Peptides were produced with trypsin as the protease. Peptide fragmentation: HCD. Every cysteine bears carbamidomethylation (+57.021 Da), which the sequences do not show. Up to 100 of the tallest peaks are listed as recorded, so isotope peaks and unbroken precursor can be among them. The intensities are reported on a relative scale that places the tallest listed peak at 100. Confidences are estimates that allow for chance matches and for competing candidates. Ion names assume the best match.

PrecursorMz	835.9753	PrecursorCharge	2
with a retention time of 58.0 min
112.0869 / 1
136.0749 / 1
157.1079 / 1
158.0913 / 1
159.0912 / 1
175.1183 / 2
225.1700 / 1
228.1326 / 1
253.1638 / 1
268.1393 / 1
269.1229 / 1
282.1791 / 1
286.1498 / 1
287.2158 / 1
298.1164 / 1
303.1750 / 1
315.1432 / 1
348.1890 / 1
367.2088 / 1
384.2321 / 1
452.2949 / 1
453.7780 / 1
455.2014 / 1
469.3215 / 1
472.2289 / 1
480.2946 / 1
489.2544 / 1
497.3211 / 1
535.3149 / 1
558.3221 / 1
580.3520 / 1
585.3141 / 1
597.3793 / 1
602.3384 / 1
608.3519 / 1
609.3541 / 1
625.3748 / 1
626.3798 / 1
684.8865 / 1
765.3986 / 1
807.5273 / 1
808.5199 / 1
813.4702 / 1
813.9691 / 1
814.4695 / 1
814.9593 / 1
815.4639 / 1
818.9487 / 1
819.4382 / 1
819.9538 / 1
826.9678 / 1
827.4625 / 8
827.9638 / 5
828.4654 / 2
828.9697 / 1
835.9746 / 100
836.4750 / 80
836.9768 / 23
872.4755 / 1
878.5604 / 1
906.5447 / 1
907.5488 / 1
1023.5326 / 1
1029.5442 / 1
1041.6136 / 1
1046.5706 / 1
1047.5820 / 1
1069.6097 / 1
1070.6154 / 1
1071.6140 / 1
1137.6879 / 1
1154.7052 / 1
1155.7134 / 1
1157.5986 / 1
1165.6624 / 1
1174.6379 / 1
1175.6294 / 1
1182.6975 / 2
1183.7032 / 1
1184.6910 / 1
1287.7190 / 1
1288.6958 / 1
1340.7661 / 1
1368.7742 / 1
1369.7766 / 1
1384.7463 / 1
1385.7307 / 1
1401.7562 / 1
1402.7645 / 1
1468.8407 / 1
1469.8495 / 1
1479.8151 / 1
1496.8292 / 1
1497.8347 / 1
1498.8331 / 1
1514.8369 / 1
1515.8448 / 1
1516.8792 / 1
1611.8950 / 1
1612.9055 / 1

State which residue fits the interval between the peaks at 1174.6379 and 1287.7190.
That is a gap of 113.0811, so it matches leucine or isoleucine (L/I) (residue mass 113.0841).

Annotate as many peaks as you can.
y1 175.1183; y2 303.1750; y3 489.2544; y4 602.3384; y5 765.3986; y8 1046.5706; y9 1174.6379; y10 1287.7190; y11 1401.7562; y12 1514.8369; b3 384.2321; b4 497.3211; b5 625.3748; b8 906.5447; b8++ 453.7780; b9 1069.6097; b9++ 535.3149; b10 1182.6975; b11 1368.7742; b11++ 684.8865; b12 1496.8292; y1-H2O 157.1079; y1-NH3 158.0913; y2-NH3 286.1498; y3-NH3 472.2289; y4-NH3 585.3141; y8-NH3 1029.5442; y9-NH3 1157.5986; y11-NH3 1384.7463; b2-NH3 253.1638; b3-NH3 367.2088; b4-NH3 480.2946; b5-NH3 608.3519; b10-NH3 1165.6624; b12-NH3 1479.8151; a4 469.3215; a5 597.3793; a9 1041.6136; a10 1154.7052; a12 1468.8407; parent-H2O++ 826.9678; parent-NH3++ 827.4625; parent++ 835.9746; internal LN 228.1326; internal PLA 282.1791; internal WQ 315.1432; internal LAY 348.1890; internal PLAYL 558.3221; immonium R-NH3 112.0869; immonium Y 136.0749; immonium W 159.0912; b5-NH3 iso1 609.3541; b5 iso1 626.3798; parent-NH3++ iso1 827.9638; parent-NH3++ iso2 828.4654; parent-NH3++ iso3 828.9697; parent++ iso1 836.4750; parent++ iso2 836.9768; b8 iso1 907.5488; y8 iso1 1047.5820; b9 iso1 1070.6154; b9 iso2 1071.6140; a10 iso1 1155.7134; b10 iso1 1183.7032; b11 iso1 1369.7766; y11 iso1 1402.7645; a12 iso1 1469.8495; b12 iso1 1497.8347; b12 iso2 1498.8331; y12 iso1 1515.8448

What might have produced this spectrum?
RLNLQPLAYLWQR, high, 99%

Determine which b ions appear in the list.
b3, b4, b5, b8, b9, b10, b11 and b12.